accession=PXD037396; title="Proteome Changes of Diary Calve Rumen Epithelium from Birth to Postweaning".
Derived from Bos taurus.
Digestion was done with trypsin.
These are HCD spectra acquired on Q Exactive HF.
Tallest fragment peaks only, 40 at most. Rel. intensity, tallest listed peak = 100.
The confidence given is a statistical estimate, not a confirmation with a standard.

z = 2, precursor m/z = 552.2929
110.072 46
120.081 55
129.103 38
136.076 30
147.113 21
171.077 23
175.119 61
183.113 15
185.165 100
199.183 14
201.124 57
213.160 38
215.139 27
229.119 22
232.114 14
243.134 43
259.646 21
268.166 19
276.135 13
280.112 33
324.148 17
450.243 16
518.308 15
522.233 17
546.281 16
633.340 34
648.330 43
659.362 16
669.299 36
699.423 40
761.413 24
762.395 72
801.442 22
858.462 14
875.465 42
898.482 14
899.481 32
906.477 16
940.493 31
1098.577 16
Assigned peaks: 175.119 y1, 201.124 a2, 229.119 b2, 518.308 y4, 633.340 y5, 875.465 y7
Peptide call: EVIEDVMLR (almost certain)
Elemental formula: C47H82N12O16S
Calculated mass: 1102.5692 Da
Precursor mass error: +1.8 ppm
Cleavages seen: 4 of 8
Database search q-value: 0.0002
Source protein: ENDOD1 protein (ENDOD1, A7YY77)
Residues: 244-252
Protein's organism: Bos taurus